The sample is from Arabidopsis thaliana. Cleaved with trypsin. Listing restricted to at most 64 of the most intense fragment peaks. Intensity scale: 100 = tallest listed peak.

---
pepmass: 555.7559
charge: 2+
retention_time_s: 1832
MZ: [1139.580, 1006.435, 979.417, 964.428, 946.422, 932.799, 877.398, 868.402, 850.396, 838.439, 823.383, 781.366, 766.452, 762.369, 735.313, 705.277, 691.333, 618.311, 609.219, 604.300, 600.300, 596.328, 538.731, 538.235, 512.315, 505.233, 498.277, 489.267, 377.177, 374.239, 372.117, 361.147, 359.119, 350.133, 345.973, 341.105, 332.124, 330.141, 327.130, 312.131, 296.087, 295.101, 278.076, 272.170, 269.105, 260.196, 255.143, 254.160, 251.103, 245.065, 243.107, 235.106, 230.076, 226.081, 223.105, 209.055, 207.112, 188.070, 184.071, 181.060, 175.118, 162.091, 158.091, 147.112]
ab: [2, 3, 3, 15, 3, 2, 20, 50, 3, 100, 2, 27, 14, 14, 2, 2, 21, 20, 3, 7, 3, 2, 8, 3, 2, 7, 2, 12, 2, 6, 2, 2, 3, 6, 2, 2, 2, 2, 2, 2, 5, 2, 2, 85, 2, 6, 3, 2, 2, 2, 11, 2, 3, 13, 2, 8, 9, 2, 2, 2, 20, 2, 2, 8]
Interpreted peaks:
868.402 → y7
781.366 → y6
618.311 → y5
226.081 → b2-NH3
489.267 → y4
243.107 → b2
147.112 → y1
260.196 → y2
374.239 → y3
600.300 → y5-H2O
359.119 → int EDN
979.417 → y8-NH3
850.396 → y7-H2O
312.131 → b3-H2O
330.141 → b3
Rank 1: NQSYEDNIK (secure)
Mass error: -1.5 ppm; Bonds covered: 7 of 8; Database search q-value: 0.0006